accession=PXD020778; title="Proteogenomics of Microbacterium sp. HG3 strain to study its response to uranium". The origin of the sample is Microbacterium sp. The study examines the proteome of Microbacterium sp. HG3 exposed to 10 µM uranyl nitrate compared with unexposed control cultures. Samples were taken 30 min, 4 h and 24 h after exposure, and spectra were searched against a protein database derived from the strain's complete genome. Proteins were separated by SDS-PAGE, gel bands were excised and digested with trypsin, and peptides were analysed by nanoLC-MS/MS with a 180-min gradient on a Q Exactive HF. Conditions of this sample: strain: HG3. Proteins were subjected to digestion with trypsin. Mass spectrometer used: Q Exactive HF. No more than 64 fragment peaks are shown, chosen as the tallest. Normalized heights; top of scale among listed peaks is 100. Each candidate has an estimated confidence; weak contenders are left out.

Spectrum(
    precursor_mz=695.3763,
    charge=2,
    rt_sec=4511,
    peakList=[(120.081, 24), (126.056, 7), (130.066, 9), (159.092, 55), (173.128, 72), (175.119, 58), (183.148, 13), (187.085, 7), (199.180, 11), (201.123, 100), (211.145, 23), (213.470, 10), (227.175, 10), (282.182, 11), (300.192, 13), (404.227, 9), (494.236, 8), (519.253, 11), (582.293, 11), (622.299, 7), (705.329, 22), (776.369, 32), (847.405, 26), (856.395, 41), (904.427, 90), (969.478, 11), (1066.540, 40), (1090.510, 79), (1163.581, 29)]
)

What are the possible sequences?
{"ILPPLAYQGFDR": "90%"}

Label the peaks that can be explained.
120.081 immonium F
175.119 y1
199.180 a2
227.175 b2
282.182 int. PLA
494.236 y4
582.293 y10(2+)
622.299 y5
856.395 y7
969.478 y8
1066.540 y9
1163.581 y10
Looks chimeric with: SLVWGAAWDQTR (2+, m/z 695.35): b2 201.123, b3 300.192, y3 404.227, y4 519.253, y5 705.329, y6 776.369, y7 847.405, y8 904.427, y9 1090.510